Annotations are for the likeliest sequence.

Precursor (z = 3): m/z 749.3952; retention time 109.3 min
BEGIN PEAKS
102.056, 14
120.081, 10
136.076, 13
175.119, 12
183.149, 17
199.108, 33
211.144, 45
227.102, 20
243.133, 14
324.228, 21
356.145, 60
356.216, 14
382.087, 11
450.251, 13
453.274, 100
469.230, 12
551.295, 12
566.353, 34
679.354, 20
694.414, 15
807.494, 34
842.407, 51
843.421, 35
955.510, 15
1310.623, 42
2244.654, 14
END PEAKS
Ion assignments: 102.056 = imm E, 120.081 = imm F, 136.076 = imm Y, 175.119 = y1, 183.149 = a2, 199.108 = int(EP-CO), 211.144 = b2, 227.102 = int(EP), 243.133 = int(LE), 324.228 = b3, 356.145 = int(EPE), 356.216 = int(LLE), 450.251 = y3, 453.274 = b4, 469.230 = int(LEPE), 551.295 = y4, 566.353 = b5, 679.354 = y5, 694.414 = b6, 807.494 = b7, 842.407 = y6, 955.510 = y7, 1310.623 = y10
Proposed sequence: [+26.0157]-ALLELQLEPEELYQTFQR, very likely
Theoretical neutral mass: 2245.1630 Da; Precursor mass error: +0.3 ppm; Intensity explained: 91%; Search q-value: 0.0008; Protein match: Elongation factor 2 (EEF2, P13639); Location: 163-180; Taxon: Homo sapiens; Measured neutral mass: 2245.164 Da; Order not shown by the fragments: A1-L2, P9-E11, F16-Q17

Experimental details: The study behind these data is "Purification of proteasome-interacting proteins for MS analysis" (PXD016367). In terms of species, the sample is from Homo sapiens. Formaldehyde cross-linking, lysis with bortezomib, anti-FLAG agarose pull-down, 3xFLAG peptide elution, decrosslinking in LDS buffer, short SDS-PAGE, in-gel trypsin digestion, LC-MS/MS on Q Exactive. The sample: strain: HCT116; material: cells; genotype: PSMD6-EGFP-3xFLAG knock-in (homozygous); treatment: formaldehyde cross-linking 0.2%; extract: anti-FLAG pull-down, FLAG peptide elution. Proteolysis was carried out with trypsin. The instrument in this experiment was Q Exactive; ions were fragmented by HCD.